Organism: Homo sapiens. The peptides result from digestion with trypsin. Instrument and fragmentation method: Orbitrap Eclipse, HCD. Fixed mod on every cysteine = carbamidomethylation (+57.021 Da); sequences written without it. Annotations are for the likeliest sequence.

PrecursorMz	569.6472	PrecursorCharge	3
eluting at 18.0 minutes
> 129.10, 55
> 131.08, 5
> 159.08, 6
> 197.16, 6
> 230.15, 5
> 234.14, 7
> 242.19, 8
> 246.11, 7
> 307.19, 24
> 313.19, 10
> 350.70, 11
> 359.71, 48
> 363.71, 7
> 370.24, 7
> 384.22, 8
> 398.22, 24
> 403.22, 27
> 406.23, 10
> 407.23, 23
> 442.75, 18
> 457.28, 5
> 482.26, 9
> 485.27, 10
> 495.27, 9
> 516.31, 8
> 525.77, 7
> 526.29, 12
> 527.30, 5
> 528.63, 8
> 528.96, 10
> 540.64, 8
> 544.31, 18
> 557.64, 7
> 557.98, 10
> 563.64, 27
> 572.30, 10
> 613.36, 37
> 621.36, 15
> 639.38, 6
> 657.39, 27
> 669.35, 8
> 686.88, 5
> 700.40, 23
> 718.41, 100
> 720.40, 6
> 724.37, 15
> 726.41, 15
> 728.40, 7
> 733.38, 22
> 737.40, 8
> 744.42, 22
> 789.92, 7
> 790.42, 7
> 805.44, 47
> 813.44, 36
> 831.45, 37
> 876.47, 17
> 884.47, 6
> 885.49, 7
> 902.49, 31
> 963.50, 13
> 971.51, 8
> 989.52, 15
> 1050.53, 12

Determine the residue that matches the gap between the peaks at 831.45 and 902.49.
Between the peaks lies a gap of 71.04, matching alanine (A), for which the residue mass is 71.04.

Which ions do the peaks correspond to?
y2 (234.14) | y4 (406.23) | y6 (621.36) | y7 (718.41) | y7++ (359.71) | y8 (805.44) | y8++ (403.22) | y9 (876.47) | y10 (963.50) | y10++ (482.26) | y11 (1050.53) | y11++ (525.77) | y14++ (669.35) | y15++ (733.38) | y16++ (789.92) | b2 (242.19) | b3 (370.24) | b4 (457.28) | b5 (544.31) | b6 (657.39) | b7 (744.42) | b8 (831.45) | b9 (902.49) | b10 (989.52) | b10++ (495.27) | b14++ (686.88) | b15++ (737.40) | y5-H2O (516.31) | y7-H2O (700.40) | y7-H2O++ (350.70) | y15-H2O++ (724.37) | b6-H2O (639.38) | b7-H2O (726.41) | b7-H2O++ (363.71) | b8-H2O (813.44) | b8-H2O++ (407.23) | b9-H2O (884.47) | b9-H2O++ (442.75) | b10-H2O (971.51) | b15-H2O++ (728.40) | parent-H2O+++ (563.64) | internal SA-CO (131.08) | internal SA (159.08) | internal TK (230.15) | internal SSA (246.11) | internal PSK (313.19) | internal PSKA (384.22) | internal PSKAT (485.27) | internal PSKATK (613.36)

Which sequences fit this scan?
KIQSSLSSASPSKATKS (firm, 99%)

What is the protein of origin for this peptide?
ORC ubiquitin ligase 1 (OBI1, Q5W0B1), residues 710 to 726.

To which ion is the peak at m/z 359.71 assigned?
m/z 359.71 corresponds to y7++, i.e. the last 7 residues (PSKATKS), charge 2+.

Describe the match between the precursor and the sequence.
Error in ppm: -0.7 (calculated m/z 569.6476).

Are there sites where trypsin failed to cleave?
3 found, after K1, K13 and K16.